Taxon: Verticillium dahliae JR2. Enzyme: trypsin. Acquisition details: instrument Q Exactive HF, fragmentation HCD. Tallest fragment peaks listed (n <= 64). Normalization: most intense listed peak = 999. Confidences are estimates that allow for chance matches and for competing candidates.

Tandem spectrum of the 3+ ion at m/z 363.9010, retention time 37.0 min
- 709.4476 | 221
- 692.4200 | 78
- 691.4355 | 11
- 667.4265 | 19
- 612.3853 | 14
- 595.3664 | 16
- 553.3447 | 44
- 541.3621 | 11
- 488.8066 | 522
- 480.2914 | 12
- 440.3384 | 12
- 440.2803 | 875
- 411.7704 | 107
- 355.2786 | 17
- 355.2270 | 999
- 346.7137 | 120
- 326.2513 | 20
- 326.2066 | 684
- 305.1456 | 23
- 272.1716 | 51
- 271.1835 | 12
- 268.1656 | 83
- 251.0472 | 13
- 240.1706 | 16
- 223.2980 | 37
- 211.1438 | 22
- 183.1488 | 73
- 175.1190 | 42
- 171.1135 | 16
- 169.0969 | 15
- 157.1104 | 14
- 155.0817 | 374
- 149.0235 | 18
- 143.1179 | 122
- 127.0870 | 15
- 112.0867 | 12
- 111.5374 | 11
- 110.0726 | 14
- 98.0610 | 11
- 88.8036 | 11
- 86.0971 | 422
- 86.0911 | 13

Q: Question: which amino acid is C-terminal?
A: Arginine, R.

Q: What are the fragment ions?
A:
175.1190: y1 +R
272.1716: y2 +P
541.3621: y4 +LR
271.1835: y4 2+
709.4476: y6 +PA
355.2270: y6 2+
411.7704: y7 2+ +I
440.2803: y8 2+ +G
488.8066: y9 2+ +P
326.2066: y9 3+
211.1438: b2 +LP
268.1656: b3 +G
157.1104: y1-H2O
595.3664: y5-NH3
692.4200: y6-NH3
346.7137: y6-NH3 2+
480.2914: y9-NH3 2+
183.1488: a2
240.1706: a3
127.0870: internal PG-CO
143.1179: internal GI-CO
155.0817: internal PG
169.0969: internal PA
171.1135: internal GI
86.0971: imm L/I
112.0867: imm R-NH3

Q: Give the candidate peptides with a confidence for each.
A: LPGIPALRPR (prob. 0.99)